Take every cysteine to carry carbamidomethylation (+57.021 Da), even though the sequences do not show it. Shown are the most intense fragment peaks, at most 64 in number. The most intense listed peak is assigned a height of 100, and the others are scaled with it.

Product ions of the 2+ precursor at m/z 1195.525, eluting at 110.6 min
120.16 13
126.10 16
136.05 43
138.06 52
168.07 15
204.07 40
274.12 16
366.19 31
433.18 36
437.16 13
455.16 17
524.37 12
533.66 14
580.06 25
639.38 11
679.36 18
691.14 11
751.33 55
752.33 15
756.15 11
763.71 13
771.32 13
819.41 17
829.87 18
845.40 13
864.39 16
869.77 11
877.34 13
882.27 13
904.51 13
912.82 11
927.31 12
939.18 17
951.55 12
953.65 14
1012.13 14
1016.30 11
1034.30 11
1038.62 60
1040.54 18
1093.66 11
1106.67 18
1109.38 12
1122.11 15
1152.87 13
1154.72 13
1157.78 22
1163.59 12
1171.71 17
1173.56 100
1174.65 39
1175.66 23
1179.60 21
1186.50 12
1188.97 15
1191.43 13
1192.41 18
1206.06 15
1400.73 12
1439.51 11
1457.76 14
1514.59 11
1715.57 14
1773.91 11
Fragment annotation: 136.05: imm(Y); 433.18: y5; 437.16: b4-H2O; 455.16: b4; 751.33: y9; 752.33: y9 M+1; 771.32: b8-H2O; 829.87: y20++; 864.39: y10; 951.55: y11; 1012.13: y24++; 1038.62: y12; 1093.66: y25++; 1109.38: y13; 1122.11: y26++; 1179.60: y14-NH3; 1186.50: prec-H2O++; 1400.73: y16; 1439.51: b16; 1457.76: y17; 1514.59: y18
Peptide call: FGYSYGGGSGGGFSASSLGGGFGGGSR, 99%
Mods: none
Formula: C104H144N30O36
Calculated monoisotopic mass: 2389.0360 Da
Share of listed intensity explained: 35%
Bond coverage: 14 of 26
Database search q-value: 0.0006
Protein match: Keratin, type I cytoskeletal 9 (KRT9, P35527)
Position in protein: 69-95
Protein's organism: Homo sapiens
Precursor neutral mass: 2389.035 Da
Termini: one end was not made by the enzyme

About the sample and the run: Sample organism: Homo sapiens. The sample: material: neuron-derived exosomes from blood plasma; clinical group: Parkinson disease; extract: L1CAM immunocapture, S-trap tryptic digest. Protease for the digest: trypsin. Instrument: Orbitrap Fusion (fragmentation by HCD). The fragment scans are low resolution (about ±0.5 m/z).